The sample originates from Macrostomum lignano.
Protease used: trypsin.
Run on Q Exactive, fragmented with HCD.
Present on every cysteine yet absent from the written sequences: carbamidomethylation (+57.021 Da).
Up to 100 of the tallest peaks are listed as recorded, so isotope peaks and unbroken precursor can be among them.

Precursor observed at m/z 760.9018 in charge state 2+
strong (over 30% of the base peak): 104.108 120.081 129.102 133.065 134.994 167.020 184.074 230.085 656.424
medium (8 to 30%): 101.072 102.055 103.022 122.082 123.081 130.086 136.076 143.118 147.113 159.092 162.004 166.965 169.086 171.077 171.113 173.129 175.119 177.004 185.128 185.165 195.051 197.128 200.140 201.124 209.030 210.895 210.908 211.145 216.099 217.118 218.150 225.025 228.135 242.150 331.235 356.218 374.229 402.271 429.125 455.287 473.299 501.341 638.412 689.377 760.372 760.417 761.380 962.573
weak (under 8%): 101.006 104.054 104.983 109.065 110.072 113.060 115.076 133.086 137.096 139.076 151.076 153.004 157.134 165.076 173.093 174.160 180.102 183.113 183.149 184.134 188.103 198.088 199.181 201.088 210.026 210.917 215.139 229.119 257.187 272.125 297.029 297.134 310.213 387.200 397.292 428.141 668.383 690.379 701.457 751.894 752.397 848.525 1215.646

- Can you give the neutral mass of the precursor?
  1519.789 Da, where the mass equals 2 times (m/z − 1.00728).

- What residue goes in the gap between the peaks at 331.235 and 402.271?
  Spacing 71.036 -> alanine (A), residue mass 71.037.

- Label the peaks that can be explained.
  {"147.113": "y(1)+", "218.150": "y(2)+", "331.235": "y(3)+", "402.271": "y(4)+", "501.341": "y(5)+", "701.457": "y(7)+", "848.525": "y(8)+", "962.573": "y(9)+", "216.099": "b(2)+", "129.102": "y(1)-H2O+", "130.086": "y(1)-NH3+", "200.140": "y(2)-H2O+", "201.124": "y(2)-NH3+", "198.088": "b(2)-H2O+", "428.141": "b(4)-H2O+", "429.125": "b(4)-NH3+", "101.072": "a(1)+", "188.103": "a(2)+", "751.894": "precursor-H2O++", "120.081": "F immonium", "752.397": "precursor-H2O++ 13C"}

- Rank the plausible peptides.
  QSDDLNFSIVALAK (confidence 99%)